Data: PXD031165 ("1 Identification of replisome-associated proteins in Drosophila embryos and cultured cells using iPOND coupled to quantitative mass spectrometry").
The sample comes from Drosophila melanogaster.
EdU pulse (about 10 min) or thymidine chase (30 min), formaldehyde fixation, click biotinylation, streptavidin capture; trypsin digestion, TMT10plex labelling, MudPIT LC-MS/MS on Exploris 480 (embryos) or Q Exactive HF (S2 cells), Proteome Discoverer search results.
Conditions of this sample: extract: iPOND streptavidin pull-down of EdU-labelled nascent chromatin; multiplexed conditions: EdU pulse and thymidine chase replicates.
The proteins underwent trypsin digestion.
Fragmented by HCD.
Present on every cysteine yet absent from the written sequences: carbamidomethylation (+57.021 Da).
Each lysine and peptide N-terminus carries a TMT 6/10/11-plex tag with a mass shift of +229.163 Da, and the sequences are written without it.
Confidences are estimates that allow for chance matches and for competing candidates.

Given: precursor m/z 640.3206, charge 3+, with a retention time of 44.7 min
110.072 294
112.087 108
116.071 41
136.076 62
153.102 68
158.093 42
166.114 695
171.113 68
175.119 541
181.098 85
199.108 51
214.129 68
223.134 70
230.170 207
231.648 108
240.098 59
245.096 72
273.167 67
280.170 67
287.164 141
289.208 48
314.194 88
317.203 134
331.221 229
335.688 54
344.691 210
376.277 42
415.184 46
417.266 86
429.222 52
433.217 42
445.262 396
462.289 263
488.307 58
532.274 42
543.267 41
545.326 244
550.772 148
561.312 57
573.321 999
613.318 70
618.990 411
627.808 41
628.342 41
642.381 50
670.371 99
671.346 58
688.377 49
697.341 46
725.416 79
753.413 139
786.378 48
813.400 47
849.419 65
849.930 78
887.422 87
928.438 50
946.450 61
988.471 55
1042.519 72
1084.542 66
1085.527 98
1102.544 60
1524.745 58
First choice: SQQPM[Oxidation]PTTDELDRR - 99%
Protein: Formin-like protein (Frl, Q9VUC6)
Taxon: Drosophila melanogaster
Precursor neutral mass: 1917.940 Da
Residues whose order the peaks leave open: P6-D9, L11-D12
Labelled peaks: 112.09 is imm R-17; 158.09 is y1-17; 166.11 is y2^2; 171.11 is int. PT-28; 175.12 is y1; 181.10 is int. PT-18; 199.11 is int. PT; 230.17 is cleaved tag; 245.10 is int. PM[Oxidation]; 280.17 is y4^2; 289.21 is a1; 314.19 is y2-17; 317.20 is b1; 331.22 is y2; 335.69 is y5-18^2; 344.69 is y5^2; 415.18 is int. PTTD; 417.27 is a2; 429.22 is y3-17; 445.26 is b2; 543.27 is y9-17^2; 545.33 is a3; 573.32 is b3; 618.99 is prec-64^3; 642.38 is a4; 670.37 is b4; 671.35 is y5-17; 688.38 is y5; 753.41 is b5-64; 786.38 is y6-17; 887.42 is y7-17; 988.47 is y8-17; 1084.54 is y9-18; 1085.53 is y9-17; 1102.54 is y9; 1524.75 is b12-64